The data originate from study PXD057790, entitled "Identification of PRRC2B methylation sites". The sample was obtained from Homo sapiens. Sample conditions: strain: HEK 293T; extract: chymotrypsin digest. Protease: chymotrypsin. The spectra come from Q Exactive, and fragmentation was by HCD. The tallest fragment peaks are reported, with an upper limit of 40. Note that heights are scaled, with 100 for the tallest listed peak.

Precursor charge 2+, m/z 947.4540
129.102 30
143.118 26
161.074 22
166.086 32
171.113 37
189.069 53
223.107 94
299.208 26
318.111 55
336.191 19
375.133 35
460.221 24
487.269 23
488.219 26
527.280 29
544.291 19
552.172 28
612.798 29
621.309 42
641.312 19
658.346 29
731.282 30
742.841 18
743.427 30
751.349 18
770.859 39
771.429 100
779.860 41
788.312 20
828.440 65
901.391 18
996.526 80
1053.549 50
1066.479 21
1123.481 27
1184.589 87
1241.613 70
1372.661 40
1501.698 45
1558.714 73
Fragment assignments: 143.118 = internal-GI-28, 161.074 = internal-GM-28, 166.086 = y1, 171.113 = internal-GI, 189.069 = internal-GM, 223.107 = y2, 299.208 = b3, 318.111 = internal-GME, 336.191 = y3, 375.133 = internal-GMEG, 487.269 = b5, 527.280 = b12^2+, 544.291 = b6, 612.798 = b14-17^2+, 621.309 = b14^2+, 641.312 = b7-17, 742.841 = b16-17^2+, 751.349 = b16^2+, 770.859 = b17-18^2+, 779.860 = b17^2+, 828.440 = b9, 996.526 = b11, 1053.549 = b12, 1123.481 = y12, 1184.589 = b13, 1241.613 = b14, 1372.661 = b15, 1501.698 = b16, 1558.714 = b17
Proposed peptides:
  KGIGMGNIGPAGMGMEGIGF: 99%
Formula: C81H132N22O24S3 | Explained intensity: 77% | Cleavages seen: 14 of 19 | Neutral mass: 1892.893 Da | Peptide ends: one end was not made by the enzyme | Order not fixed by the main ion series: K1-I3, G4-M5, N7-I8, P10-A11